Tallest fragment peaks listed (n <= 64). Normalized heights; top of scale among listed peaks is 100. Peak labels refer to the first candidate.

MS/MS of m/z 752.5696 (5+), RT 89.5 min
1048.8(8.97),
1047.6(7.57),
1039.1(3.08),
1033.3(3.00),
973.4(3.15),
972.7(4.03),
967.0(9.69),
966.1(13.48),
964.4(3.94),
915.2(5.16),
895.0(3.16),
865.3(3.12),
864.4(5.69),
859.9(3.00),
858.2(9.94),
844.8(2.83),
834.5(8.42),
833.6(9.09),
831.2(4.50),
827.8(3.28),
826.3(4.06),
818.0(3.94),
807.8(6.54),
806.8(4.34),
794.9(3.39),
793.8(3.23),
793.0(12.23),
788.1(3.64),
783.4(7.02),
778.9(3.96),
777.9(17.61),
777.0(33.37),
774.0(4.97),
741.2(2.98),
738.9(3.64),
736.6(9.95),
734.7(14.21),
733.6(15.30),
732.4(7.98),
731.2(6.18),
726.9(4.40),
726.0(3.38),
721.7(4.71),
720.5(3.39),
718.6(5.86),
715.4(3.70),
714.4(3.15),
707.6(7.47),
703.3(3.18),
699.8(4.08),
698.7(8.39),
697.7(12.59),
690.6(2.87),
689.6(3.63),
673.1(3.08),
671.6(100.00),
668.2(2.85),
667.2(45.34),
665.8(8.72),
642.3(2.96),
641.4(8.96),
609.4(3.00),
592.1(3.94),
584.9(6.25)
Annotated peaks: 641.4 = y10 2+ | 733.6 = y12 2+ | 777.0 = y13 2+ | 833.6 = y14 2+ | 592.1 = b4 | 665.8 = b10 2+ | 966.1 = b15 2+
Top candidate: [Carbamidomethyl]-C[Carbamidomethyl]C[Carbamidomethyl]TLPEDQRLPC[Carbamidomethyl]VEDYLSAILNRVC[Carbamidomethyl]LLHEK
Reliability: possible, 60%
Close rivals: anything else, possible, 40%

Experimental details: Digestion: trypsin. Fragmentation technique: CID. The fragment scans are low resolution (about ±0.5 m/z).